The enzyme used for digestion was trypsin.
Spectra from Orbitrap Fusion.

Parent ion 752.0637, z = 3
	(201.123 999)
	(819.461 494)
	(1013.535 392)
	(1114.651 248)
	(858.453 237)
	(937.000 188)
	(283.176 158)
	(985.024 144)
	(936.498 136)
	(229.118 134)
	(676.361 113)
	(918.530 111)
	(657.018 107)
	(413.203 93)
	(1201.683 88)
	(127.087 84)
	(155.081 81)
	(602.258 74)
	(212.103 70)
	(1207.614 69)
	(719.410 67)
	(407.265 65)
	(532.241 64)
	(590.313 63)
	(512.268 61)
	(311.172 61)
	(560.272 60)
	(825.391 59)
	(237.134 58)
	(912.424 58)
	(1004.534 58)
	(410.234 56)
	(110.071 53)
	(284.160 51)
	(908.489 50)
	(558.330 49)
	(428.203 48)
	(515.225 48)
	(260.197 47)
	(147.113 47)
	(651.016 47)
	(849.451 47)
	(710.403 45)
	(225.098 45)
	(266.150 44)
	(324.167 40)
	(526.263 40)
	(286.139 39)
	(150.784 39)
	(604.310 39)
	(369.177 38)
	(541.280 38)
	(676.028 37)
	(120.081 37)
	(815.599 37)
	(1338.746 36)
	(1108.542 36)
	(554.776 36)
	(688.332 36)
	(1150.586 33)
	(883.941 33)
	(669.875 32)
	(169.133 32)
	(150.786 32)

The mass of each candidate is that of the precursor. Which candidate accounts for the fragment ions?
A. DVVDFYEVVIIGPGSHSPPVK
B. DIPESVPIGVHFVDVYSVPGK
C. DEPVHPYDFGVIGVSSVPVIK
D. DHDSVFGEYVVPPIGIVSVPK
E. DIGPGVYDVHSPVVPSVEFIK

Answer: E
Totals of matched b and y ions: 1 for A, 4 for B, 2 for C, 1 for D and 17 for E.

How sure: almost certain, 99%
Ions assigned:
110.071 → imm(H)
120.081 → imm(F)
127.087 → internal GP-CO
147.113 → y(1)
155.081 → internal GP
201.123 → a(2)
212.103 → internal GPG
225.098 → internal HS
229.118 → b(2)
237.134 → internal VH
260.197 → y(2)
266.150 → internal SPV-H2O
284.160 → internal SPV
286.139 → b(3)
311.172 → internal GPGV
324.167 → internal VHS
407.265 → y(3)
410.234 → y(7)^2
413.203 → internal PSVE
515.225 → internal YDVH
532.241 → internal PGVYD
560.272 → internal PSVEF
657.018 → y(18)^3
669.875 → y(12)^2
676.028 → y(19)^3
710.403 → y(13)-H2O^2
719.410 → y(13)^2
819.461 → y(7)
849.451 → y(15)-H2O^2
858.453 → y(15)^2
918.530 → y(8)
936.498 → y(17)^2
937.000 → y(17)^2 M+1
985.024 → y(18)^2
1004.534 → y(19)-H2O^2
1013.535 → y(19)^2
1114.651 → y(10)
1201.683 → y(11)
1338.746 → y(12)